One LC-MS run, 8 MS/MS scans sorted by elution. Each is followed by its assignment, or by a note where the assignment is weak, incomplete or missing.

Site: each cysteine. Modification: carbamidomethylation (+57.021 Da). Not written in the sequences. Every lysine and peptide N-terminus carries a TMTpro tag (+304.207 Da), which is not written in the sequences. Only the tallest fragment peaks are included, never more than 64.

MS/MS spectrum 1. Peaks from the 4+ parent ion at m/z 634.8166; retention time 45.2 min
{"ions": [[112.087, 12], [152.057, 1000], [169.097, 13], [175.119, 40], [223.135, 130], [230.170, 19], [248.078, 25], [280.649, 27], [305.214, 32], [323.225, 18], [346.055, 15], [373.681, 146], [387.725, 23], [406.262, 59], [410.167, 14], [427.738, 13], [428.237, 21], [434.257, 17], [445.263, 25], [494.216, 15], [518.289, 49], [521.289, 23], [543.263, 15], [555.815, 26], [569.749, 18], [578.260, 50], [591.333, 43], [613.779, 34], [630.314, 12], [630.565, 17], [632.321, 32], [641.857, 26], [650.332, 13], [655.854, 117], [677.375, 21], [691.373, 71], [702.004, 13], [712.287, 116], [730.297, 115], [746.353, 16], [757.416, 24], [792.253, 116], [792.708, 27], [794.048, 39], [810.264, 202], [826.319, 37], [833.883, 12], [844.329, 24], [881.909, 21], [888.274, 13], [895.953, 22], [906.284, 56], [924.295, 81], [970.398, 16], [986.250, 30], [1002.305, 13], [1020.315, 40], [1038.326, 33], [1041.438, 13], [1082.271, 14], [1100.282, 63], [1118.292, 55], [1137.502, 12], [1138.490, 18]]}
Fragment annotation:
175.119	y1 +R
445.263	y4 +GGR
223.135	y4++
280.649	y5++ +D
746.353	y7 +GE
373.681	y7++
494.216	y10++ +GS[Dehydrated]D
578.260	y12++ +PA
613.779	y13++ +A
881.909	y19++
434.257	b1 +E
521.289	b2 +S
387.725	b4++ +PR
555.815	b8++
591.333	b9++ +A
655.854	b10++ +E
691.373	b11++ +A
895.953	b16++
428.237	y4-NH3
543.263	y5-NH3
970.398	y10-NH3
1041.438	y11-NH3
1137.502	y12-H2O
1138.490	y12-NH3
569.749	y12-NH3++
757.416	b4-NH3
427.738	b5-NH3++
406.262	a1
630.314	precursor-H2O++++
630.565	precursor-NH3++++
410.167	PAGS[Dehydrated]D internal
112.087	immonium R-NH3
305.214	whole tag
Match: ESPRPPAAAEAPAGS[Dehydrated]DGEDGGRR
Confidence: favoured
Close rivals: ESPRPPAAAEAPAGSD[Dehydrated]GEDGGRR [outside chance]
Positional isomers that this scan does not fully resolve.

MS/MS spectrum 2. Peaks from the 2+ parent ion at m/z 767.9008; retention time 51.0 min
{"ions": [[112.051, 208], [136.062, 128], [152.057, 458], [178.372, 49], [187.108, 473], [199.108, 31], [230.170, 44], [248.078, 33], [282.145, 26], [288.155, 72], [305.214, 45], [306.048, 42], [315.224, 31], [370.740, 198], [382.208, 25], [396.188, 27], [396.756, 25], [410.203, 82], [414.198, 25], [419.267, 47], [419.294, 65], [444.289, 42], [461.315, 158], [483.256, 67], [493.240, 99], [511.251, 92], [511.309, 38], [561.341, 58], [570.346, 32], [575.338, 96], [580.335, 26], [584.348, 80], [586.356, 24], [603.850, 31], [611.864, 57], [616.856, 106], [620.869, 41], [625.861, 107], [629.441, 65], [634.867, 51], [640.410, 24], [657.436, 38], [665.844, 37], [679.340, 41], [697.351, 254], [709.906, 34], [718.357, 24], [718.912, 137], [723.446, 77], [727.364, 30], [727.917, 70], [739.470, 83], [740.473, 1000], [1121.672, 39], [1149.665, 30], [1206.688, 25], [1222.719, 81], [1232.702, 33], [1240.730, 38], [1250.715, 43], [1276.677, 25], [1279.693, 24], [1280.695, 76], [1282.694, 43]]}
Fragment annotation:
187.108	y2 +PA
288.155	y3 +T
697.351	y7
461.315	b1 +R
657.436	b3 +PV
679.340	y7-H2O
640.410	b3-NH3
740.473	b4-H3PO4
419.267	b5-H3PO4++
511.309	b7-H3PO4++
1149.665	b8-H3PO4
575.338	b8-H3PO4++
1250.715	b9-H3PO4
625.861	b9-H3PO4++
665.844	b9-H2O++
629.441	a3
718.912	precursor-H3PO4++
199.108	TP internal
282.145	PPS internal
410.203	PPSQ internal
414.198	PSQT internal
511.251	PPSQT internal
305.214	whole tag
Match: RPVT[Phospho]PPSQTPA
Confidence: secure
Bonds covered: 5 of 10

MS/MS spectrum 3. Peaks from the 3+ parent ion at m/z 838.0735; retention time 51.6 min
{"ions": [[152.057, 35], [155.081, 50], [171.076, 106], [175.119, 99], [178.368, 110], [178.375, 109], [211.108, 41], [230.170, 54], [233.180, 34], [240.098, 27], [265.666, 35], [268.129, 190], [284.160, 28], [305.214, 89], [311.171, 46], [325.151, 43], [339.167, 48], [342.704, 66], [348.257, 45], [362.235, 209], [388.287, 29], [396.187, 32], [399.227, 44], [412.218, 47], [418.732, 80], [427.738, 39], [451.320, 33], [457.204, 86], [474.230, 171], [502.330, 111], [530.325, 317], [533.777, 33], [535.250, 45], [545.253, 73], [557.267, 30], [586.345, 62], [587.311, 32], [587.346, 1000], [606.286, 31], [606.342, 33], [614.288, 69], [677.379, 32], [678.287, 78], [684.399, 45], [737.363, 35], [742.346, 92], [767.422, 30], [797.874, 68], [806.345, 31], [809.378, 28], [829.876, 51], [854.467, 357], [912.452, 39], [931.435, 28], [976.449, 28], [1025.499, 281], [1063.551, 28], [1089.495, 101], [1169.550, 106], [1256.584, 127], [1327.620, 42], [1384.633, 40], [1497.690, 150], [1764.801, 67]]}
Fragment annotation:
175.119	y1 +R
474.230	y4 +P[Oxidation]GE
678.287	y6 +GM[Oxidation]
806.345	y7 +Q
976.449	y9 +GL
1089.495	y10 +P[Oxidation]
545.253	y10++
829.876	y17++
362.235	b1 +G
530.325	b3 +PA
587.346	b4 +G
684.399	b5 +P
854.467	b7 +P[Oxidation]G
457.204	y4-NH3
557.267	y5-CH4SO
614.288	y6-CH4SO
742.346	y7-CH4SO
912.452	y9-CH4SO
1025.499	y10-CH4SO
1169.550	y12-CH4SO
1256.584	y13-CH4SO
1327.620	y14-CH4SO
1497.690	y16-CH4SO
797.874	y17-CH4SO++
1764.801	y19-CH4SO
502.330	a3
155.081	GP internal
171.076	P[Oxidation]G internal
211.108	PP[Oxidation] internal
268.129	GPP[Oxidation] internal
284.160	P[Oxidation]GL internal
325.151	GPP[Oxidation]G internal
339.167	AGPP[Oxidation] internal
412.218	P[Oxidation]GLQ internal
535.250	PP[Oxidation]GPP[Oxidation]G internal
305.214	whole tag
Match: GPAGPP[Oxidation]GPP[Oxidation]GASGSP[Oxidation]GLQGM[Oxidation]P[Oxidation]GER
Confidence: outside chance

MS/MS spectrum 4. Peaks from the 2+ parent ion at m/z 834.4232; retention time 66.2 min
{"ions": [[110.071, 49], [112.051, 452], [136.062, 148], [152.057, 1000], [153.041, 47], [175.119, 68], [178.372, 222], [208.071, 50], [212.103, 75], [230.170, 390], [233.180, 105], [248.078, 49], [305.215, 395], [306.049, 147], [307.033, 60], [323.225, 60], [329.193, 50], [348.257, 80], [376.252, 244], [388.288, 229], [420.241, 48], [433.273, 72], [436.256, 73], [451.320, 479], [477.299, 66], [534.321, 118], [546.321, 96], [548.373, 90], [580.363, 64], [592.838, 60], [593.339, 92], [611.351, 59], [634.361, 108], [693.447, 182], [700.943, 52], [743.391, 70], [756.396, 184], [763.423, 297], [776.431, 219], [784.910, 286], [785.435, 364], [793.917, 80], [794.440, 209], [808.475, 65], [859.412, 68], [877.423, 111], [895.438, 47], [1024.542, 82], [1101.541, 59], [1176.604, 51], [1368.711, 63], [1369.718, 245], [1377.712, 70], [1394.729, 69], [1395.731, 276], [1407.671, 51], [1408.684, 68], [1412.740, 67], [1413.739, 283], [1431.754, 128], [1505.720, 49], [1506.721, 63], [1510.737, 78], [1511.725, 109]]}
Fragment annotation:
451.320	y1 +K
580.363	y2 +E
693.447	y3 +L
808.475	y4 +D
1024.542	y6 +SE
376.252	b1 +A
477.299	b2 +T
546.321	b3-H3PO4
877.423	b6-H3PO4
348.257	a1
785.435	precursor-H3PO4++
305.215	whole tag
Match: ATS[Phospho]SEDLEK
Confidence: probable
Bonds covered: 7 of 8 | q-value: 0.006

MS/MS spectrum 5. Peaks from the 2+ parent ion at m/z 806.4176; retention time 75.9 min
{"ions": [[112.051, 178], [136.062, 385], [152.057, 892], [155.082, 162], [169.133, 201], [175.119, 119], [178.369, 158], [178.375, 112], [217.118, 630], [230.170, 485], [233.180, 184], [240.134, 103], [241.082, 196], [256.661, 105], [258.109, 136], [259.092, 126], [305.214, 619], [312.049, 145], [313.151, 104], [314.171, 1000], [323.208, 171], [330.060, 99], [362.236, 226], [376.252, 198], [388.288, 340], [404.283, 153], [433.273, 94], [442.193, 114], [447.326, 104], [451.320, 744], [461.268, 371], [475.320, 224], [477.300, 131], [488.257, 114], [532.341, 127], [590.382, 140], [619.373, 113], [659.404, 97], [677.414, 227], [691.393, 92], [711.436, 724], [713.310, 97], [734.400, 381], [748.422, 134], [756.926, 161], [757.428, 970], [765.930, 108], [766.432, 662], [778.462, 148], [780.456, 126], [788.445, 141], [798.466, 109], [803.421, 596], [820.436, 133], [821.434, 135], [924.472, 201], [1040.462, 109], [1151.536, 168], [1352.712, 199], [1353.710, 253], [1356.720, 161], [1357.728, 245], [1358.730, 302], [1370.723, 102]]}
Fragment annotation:
451.320	y1 +K
711.436	y3 +PY
362.236	b1 +G
475.320	b2 +L
532.341	b3 +G
619.373	b4 +S
734.400	b5 +D
780.456	y4-H3PO4
803.421	b6-H3PO4
447.326	a2
757.428	precursor-H3PO4++
305.214	whole tag
Match: GLGSDS[Phospho]PYK
Confidence: secure
Bonds covered: 7 of 8 | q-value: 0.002

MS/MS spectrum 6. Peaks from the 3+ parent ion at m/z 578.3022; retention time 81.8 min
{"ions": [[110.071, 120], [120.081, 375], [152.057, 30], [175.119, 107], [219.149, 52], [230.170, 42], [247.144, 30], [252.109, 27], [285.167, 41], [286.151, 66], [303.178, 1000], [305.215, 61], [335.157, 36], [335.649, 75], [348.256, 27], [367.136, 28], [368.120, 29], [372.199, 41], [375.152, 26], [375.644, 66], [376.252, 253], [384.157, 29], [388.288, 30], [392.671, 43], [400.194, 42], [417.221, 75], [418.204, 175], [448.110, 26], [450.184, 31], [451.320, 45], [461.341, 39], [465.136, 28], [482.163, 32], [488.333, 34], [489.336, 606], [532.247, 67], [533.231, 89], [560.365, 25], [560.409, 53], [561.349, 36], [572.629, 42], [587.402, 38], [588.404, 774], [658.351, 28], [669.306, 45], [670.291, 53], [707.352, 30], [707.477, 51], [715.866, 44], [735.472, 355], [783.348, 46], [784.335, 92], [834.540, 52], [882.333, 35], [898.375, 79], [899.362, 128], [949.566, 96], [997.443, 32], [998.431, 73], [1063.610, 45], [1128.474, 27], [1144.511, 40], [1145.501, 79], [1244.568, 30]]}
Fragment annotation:
175.119	y1 +R
303.178	y2 +Q
418.204	y3 +N[Deamidated]
533.231	y4 +D
670.291	y5 +H
335.649	y5++
784.335	y6 +N
392.671	y6++
899.362	y7 +D
450.184	y7++
998.431	y8 +V
1145.501	y9 +F
1244.568	y10 +V
376.252	b1 +A
489.336	b2 +L
588.404	b3 +V
735.472	b4 +F
834.540	b5 +V
949.566	b6 +D
1063.610	b7 +N
658.351	b9++ +HD
715.866	b10++ +N[Deamidated]
285.167	y2-H2O
286.151	y2-NH3
400.194	y3-H2O
384.157	y6-NH3++
882.333	y7-NH3
1128.474	y9-NH3
707.352	b10-NH3++
348.256	a1
461.341	a2
560.409	a3
707.477	a4
572.629	precursor-NH3+++
219.149	VF-CO internal
247.144	VF internal
252.109	NH internal
367.136	DNH internal
368.120	HDN[Deamidated] internal
482.163	DNHD internal
110.071	immonium H
120.081	immonium F
305.215	whole tag
Match: ALVFVDNHDN[Deamidated]QR
Confidence: secure
Bonds covered: 11 of 11 | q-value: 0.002

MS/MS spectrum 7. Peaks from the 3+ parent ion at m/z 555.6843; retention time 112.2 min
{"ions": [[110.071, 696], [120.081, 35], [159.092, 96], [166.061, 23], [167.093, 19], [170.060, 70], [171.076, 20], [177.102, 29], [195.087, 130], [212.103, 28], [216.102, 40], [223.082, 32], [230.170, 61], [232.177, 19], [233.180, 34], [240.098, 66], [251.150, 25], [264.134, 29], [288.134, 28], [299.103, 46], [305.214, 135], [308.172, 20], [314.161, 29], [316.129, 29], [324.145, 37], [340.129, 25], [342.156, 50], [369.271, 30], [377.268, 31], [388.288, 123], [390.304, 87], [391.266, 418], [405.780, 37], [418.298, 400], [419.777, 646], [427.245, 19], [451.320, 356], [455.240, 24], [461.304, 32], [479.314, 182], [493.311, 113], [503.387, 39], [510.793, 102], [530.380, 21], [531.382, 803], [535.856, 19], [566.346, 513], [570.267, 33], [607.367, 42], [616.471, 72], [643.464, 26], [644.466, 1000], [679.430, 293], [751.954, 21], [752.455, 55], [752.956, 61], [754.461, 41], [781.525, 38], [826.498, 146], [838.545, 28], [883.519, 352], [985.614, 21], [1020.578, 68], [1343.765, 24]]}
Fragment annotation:
451.320	y1 +K
566.346	y2 +D
679.430	y3 +I
826.498	y4 +F
883.519	y5 +G
1020.578	y6 +H
510.793	y6++
418.298	b1 +I
531.382	b2 +I
644.466	b3 +I
781.525	b4 +H
391.266	b4++
838.545	b5 +G
419.777	b5++
985.614	b6 +F
493.311	b6++
607.367	b8++ +ID
390.304	a1
503.387	a2
616.471	a3
167.093	HG-CO internal
195.087	HG internal
251.150	IH internal
308.172	IHG internal
342.156	HGF internal
455.240	IHGF internal
110.071	immonium H
120.081	immonium F
305.214	whole tag
Match: IIIHGFIDK selected as M+1
Confidence: secure
Bonds covered: 8 of 8 | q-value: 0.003

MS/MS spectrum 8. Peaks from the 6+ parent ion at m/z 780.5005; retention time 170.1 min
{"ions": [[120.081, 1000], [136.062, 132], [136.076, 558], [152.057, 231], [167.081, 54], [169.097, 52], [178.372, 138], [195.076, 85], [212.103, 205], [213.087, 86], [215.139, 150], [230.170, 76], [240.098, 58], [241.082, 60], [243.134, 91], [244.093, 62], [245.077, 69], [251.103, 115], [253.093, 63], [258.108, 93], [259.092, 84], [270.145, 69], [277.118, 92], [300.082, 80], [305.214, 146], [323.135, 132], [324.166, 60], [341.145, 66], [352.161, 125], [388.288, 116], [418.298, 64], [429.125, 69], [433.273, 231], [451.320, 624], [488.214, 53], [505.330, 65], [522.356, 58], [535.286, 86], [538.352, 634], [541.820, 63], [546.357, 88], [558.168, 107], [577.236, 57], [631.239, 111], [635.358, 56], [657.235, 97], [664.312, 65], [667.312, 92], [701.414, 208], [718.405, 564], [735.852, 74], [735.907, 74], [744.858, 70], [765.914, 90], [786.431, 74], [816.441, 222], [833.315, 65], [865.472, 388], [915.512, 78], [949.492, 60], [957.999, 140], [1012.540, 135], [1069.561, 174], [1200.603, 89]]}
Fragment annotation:
451.320	y1 +K
538.352	y2 +S
701.414	y3 +Y
816.441	y4 +D
915.512	y5 +V
433.273	b1 +Q
546.357	b2 +L
718.405	b4 +GD
865.472	b5 +F
1012.540	b6 +F
1069.561	b7 +G
1200.603	b8 +M
169.097	PA internal
241.082	EE-H2O internal
245.077	DE internal
251.103	SY internal
259.092	EE internal
270.145	PAT internal
631.239	PATMDD internal
120.081	immonium F
136.076	immonium Y
305.214	whole tag
Match: QLGDFFGMS[Phospho]NSYAECYPATMDDMAVDSDEEVDYSK selected as M+2
Confidence: outside chance
Close rivals: QLGDFFGMSNS[Phospho]YAECYPATMDDMAVDSDEEVDYSK selected as M+2 [outside chance]; QLGDFFGMSNSYAECYPATMDDMAVDS[Phospho]DEEVDYSK selected as M+2 [outside chance]; QLGDFFGMSNSY[Phospho]AECYPATMDDMAVDSDEEVDYSK selected as M+2 [outside chance]
Positional isomers that this scan does not fully resolve.

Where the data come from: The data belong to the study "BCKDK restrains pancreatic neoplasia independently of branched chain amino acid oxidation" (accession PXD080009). Material from Mus musculus was analysed. The protease used was trypsin. Spectra were acquired by HCD fragmentation; the instrument was Orbitrap Fusion Lumos.